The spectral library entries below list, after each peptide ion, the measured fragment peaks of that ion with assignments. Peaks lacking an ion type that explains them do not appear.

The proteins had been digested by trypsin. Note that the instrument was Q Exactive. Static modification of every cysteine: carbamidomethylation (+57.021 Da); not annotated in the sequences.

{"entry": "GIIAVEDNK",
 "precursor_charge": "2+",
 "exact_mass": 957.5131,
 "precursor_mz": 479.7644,
 "productMz": [129.102, 130.086, 143.118, 147.113, 157.134, 171.113, 185.129, 229.119, 244.129, 261.156, 284.197, 376.182, 487.213, 505.226, 604.297, 675.334, 788.415],
 "RelativeIntensity": [56, 12, 100, 25, 12, 34, 19, 5, 11, 39, 12, 14, 6, 11, 25, 41, 9],
 "ann": ["y1-H2O+", "y1-NH3+", "a2+", "y1+", "internal IA-CO", "b2+", "internal IA", "internal VE", "y2-NH3+", "y2+", "b3+", "y3+", "y4-H2O+", "y4+", "y5+", "y6+", "y7+"]}
Estimated confidence: near certain, 99%